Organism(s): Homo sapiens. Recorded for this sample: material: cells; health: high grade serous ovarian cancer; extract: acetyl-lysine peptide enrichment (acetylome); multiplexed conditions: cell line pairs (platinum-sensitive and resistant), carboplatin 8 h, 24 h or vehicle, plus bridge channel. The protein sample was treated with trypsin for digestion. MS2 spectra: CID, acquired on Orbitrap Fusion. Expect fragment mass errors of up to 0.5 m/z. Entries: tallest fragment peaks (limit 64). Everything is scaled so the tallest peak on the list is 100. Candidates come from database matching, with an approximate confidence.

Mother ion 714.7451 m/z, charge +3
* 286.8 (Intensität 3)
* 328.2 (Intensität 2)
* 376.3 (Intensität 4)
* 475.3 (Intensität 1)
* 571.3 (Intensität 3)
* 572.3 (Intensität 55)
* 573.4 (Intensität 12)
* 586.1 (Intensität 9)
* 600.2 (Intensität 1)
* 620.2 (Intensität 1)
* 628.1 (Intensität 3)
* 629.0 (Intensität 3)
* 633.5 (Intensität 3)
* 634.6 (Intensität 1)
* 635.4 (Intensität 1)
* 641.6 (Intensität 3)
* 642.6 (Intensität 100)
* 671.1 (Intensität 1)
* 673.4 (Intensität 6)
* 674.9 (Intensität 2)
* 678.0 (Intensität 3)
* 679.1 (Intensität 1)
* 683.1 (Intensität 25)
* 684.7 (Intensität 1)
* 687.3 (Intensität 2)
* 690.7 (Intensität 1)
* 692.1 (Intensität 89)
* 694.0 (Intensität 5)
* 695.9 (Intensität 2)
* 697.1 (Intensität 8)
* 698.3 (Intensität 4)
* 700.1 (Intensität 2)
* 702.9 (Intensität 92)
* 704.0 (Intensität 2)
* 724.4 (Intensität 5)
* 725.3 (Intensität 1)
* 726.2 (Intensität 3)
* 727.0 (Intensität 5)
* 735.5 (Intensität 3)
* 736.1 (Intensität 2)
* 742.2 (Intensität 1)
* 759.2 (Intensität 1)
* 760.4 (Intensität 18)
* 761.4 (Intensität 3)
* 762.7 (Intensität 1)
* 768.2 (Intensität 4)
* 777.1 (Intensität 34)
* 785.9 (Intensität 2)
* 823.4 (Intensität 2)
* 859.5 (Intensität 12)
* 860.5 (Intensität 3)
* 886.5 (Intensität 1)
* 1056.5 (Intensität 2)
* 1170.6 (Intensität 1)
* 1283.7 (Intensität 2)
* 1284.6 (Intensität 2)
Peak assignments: 376.3 = y1, 572.3 = y3, 286.8 = y3++, 673.4 = y4, 760.4 = y5, 859.5 = y6, 629.0 = y9++, 1056.5 = b7, 586.1 = b8++, 642.6 = b9++, 692.1 = b10++, 735.5 = b11++, 785.9 = b12++, 633.5 = b9-H2O++, 683.1 = b10-H2O++, 777.1 = b12-H2O++, 573.4 = y3 13C, 761.4 = y5 13C, 860.5 = y6 13C
What it could be: {"[TMT6plex]-DGLQNEK[Acetyl]NIVSTPVK[TMT6plex]": 0.99}
Error: +1.7 ppm
Share of listed intensity explained: 69%
Taxon: Homo sapiens
Residues the ladder does not order: D1-E6, P13-V14